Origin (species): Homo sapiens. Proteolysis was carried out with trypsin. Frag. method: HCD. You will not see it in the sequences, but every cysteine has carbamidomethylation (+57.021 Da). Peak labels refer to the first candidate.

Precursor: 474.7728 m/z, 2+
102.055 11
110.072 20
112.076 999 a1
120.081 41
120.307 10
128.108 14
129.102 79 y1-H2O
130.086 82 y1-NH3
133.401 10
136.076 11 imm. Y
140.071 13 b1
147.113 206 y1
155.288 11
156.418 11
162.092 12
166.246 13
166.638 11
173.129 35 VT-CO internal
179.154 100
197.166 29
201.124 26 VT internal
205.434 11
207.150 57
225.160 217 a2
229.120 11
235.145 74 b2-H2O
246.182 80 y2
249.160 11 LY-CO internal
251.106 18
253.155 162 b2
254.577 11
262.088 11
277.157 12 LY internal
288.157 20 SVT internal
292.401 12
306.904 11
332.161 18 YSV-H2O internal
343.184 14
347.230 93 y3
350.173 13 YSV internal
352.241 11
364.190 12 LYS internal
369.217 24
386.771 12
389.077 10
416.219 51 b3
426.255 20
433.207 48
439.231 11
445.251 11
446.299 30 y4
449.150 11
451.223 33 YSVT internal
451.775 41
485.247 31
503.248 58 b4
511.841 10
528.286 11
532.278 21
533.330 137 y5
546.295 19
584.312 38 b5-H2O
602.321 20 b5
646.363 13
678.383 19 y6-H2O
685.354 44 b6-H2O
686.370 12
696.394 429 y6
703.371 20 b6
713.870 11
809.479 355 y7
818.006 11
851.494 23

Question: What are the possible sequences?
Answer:
- [Acetyl]-PLYSVTVK (confidence 99%)

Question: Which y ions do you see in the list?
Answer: y1, y2, y3, y4, y5, y6 and y7.